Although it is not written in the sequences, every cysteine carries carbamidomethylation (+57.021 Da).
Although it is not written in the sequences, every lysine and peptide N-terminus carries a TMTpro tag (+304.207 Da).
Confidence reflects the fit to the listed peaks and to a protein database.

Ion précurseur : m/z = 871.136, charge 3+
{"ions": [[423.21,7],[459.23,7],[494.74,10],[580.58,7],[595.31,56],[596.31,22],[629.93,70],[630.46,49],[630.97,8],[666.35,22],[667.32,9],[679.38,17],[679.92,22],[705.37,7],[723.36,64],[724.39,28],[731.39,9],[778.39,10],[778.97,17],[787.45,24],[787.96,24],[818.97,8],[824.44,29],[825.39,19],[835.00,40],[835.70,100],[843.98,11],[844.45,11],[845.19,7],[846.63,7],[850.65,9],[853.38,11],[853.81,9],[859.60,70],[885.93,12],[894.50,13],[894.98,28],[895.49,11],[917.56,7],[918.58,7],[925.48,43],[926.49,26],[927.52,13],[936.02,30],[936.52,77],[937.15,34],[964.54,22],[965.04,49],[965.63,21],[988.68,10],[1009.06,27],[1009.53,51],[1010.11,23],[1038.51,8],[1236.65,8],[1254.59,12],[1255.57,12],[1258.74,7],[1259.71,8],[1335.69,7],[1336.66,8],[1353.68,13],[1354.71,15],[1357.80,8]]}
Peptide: VTLLDAAGNVVDTLTTGADGTFR (confidence 0.99)
Intensity explained: 51%; Backbone bonds with an ion: 12 of 22; Source protein: alpha-amylase (KY5_6796, A0A291QK14); Protein's organism: Streptomyces formicae; Measured neutral mass: 2610.386 Da
Peak assignments: 423.21 (y(3)), 595.31 (y(5)), 596.31 (y(5)+i), 629.93 (b(10)²⁺), 666.35 (y(6)), 667.32 (y(6)+i), 679.38 (b(11)²⁺), 705.37 (y(7)-H2O), 723.36 (y(7)), 724.39 (y(7)+i), 731.39 (b(4)), 787.45 (b(13)²⁺), 824.44 (y(8)), 825.39 (y(8)+i), 835.00 (b(14)-H2O²⁺), 843.98 (b(14)²⁺), 846.63 (b(5)), 894.50 (b(15)²⁺), 917.56 (b(6)), 925.48 (y(9)), 926.49 (y(9)+i), 936.02 (b(16)-H2O²⁺), 964.54 (b(17)-H2O²⁺), 988.68 (b(7) or y(20)-H2O²⁺), 1009.53 (b(18)²⁺), 1038.51 (y(10)), 1236.65 (y(12)-H2O), 1254.59 (y(12)), 1255.57 (y(12)+i), 1258.74 (b(10)), 1335.69 (y(13)-H2O), 1336.66 (y(13)-NH3), 1353.68 (y(13)), 1357.80 (b(11))

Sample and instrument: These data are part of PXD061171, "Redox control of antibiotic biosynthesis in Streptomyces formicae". The sample comes from Streptomyces formicae. Conditions of this sample: material: whole-cell biomass; medium: SFM agar; time: 5 days growth. The proteins were cleaved with trypsin. MS/MS on Orbitrap Eclipse, fragmentation by CID. Fragment masses are of low resolution, good to about 0.5 m/z.